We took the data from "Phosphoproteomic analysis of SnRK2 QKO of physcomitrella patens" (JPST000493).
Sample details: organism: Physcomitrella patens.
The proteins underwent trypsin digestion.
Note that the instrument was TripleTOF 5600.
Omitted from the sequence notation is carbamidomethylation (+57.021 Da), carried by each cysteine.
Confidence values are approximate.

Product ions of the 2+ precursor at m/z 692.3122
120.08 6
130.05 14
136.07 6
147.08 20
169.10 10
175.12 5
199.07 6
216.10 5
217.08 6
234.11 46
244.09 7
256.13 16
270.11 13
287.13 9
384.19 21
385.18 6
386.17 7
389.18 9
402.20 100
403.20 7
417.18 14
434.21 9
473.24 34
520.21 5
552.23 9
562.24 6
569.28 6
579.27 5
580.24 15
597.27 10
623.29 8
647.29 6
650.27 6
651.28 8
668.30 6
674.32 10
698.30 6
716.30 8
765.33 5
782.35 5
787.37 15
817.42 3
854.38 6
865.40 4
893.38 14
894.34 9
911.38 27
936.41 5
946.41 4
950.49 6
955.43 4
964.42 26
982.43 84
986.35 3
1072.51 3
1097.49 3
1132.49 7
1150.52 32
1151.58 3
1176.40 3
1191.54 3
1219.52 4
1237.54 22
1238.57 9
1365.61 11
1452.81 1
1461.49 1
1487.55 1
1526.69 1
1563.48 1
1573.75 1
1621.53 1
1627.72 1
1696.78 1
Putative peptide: QGTFYAGGQ(+0.98)APASQ (confident)
Theoretical neutral mass: 1382.6103 Da
Mass error: -0.3 ppm
Share of listed intensity explained: 74%
Backbone bonds with an ion: 9 of 13
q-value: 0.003
Measured neutral mass: 1382.610 Da
Explained peaks:
147.08  y1
234.11  y2
402.20  y4
473.24  y5
787.37  y9
1097.49  y11
287.13  b3
434.21  b4
597.27  b5
668.30  b6
782.35  b8
911.38  b9
982.43  b10
1150.52  b12
1237.54  b13
216.10  y2-H2O
217.08  y2-NH3
384.19  y4-H2O
698.30  y8-H2O
270.11  b3-NH3
417.18  b4-NH3
580.24  b5-NH3
651.28  b6-NH3
765.33  b8-NH3
893.38  b9-H2O
964.42  b10-H2O
1132.49  b12-H2O
1219.52  b13-H2O
169.10  internal-AP
256.13  internal-PAS
120.08  F immonium
136.07  Y immonium